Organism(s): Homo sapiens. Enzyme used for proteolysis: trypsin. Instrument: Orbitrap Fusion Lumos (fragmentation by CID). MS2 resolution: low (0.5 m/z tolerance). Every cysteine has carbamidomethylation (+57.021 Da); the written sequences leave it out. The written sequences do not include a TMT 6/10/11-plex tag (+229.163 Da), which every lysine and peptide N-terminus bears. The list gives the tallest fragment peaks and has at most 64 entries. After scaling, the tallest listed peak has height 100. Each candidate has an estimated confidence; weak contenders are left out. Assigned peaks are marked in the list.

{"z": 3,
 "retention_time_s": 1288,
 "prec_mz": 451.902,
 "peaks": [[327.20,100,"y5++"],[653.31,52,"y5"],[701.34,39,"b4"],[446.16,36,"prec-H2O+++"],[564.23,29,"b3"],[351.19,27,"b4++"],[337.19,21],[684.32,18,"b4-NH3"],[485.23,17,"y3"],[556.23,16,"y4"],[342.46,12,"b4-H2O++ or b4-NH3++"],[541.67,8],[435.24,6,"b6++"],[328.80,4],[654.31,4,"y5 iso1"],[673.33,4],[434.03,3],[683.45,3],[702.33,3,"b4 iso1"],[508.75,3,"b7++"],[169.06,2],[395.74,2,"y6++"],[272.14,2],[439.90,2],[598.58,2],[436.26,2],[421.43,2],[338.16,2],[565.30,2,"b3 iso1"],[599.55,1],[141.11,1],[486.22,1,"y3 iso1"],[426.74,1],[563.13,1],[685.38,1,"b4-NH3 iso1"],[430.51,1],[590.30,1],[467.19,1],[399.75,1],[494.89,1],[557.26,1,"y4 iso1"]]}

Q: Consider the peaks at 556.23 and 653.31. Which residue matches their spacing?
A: The separation is 97.08, consistent with proline (P) at residue mass 97.05.

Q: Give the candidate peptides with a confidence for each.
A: YGNHPAFYR
Assignment confidence: 99%

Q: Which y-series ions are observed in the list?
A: y3, y4, y5 and y6.

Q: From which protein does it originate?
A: Glycoprotein endo-alpha-1,2-mannosidase (MANEA, Q5SRI9), residues 245 to 253.

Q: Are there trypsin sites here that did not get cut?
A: Count: 0.

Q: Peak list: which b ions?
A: b3, b4, b6 and b7.